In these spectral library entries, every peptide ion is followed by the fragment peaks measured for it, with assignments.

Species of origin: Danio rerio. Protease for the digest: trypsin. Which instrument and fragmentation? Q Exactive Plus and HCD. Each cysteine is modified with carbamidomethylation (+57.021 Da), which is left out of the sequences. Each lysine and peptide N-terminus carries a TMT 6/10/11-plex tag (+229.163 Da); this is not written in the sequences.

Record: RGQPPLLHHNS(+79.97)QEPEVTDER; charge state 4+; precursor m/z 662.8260
1171.521 : 7 <y10-H3PO4>
991.621 : 10 <b7>
853.454 : 9 <b13-H3PO4^2>
845.395 : 35 <y7>
639.323 : 5
638.577 : 30 <precursor-H3PO4^4 M+1>
638.328 : 30 <precursor-H3PO4^4>
634.323 : 10
634.076 : 10
633.825 : 6
631.668 : 8
629.997 : 8
619.301 : 7 <y5>
614.802 : 100
614.303 : 9
613.327 : 7
606.290 : 6
601.962 : 9 <b13^3>
599.011 : 6
593.792 : 8
569.638 : 13
569.306 : 12
564.844 : 28 <b8^2>
560.309 : 5
550.847 : 6
526.291 : 11
516.962 : 6
496.315 : 11 <b7^2>
483.606 : 12
460.598 : 16 <b10^3>
439.772 : 8 <b6^2>
423.201 : 7 <y7^2>
422.585 : 7 <b9^3>
304.160 : 47 <y2>
252.108 : 5 <y4-NH3^2>
248.180 : 11
230.170 : 9 <tag ion>
227.102 : 7 <internal-EP>
175.118 : 20 <y1>
110.071 : 41 <imm H>
Reliability: 0.99

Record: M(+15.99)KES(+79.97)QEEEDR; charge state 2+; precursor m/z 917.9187
1610.718 : 2
1582.728 : 2
1580.728 : 2
1563.730 : 2
1545.709 : 2
1517.739 : 3
1516.728 : 2
1498.729 : 3
900.328 : 1
885.917 : 14 <precursor-CH4SO^2>
878.434 : 8
877.932 : 7
874.352 : 2 <y7-H3PO4>
869.429 : 70 <precursor-H3PO4^2 M+1>
868.928 : 57 <precursor-H3PO4^2>
868.527 : 2
868.426 : 9
860.423 : 9
859.921 : 7
859.420 : 2
847.916 : 2
846.434 : 10
845.934 : 8
836.928 : 100
836.426 : 16
828.421 : 6
827.923 : 6
822.931 : 2
815.916 : 3
807.413 : 2
805.331 : 2 <y6>
799.507 : 2 <b3-CH4SO>
791.371 : 2
758.877 : 2
548.229 : 3 <y4>
419.186 : 2 <y3>
290.145 : 5 <y2>
230.170 : 3 <tag ion>
175.119 : 17 <y1>
156.123 : 1
Reliability: 0.99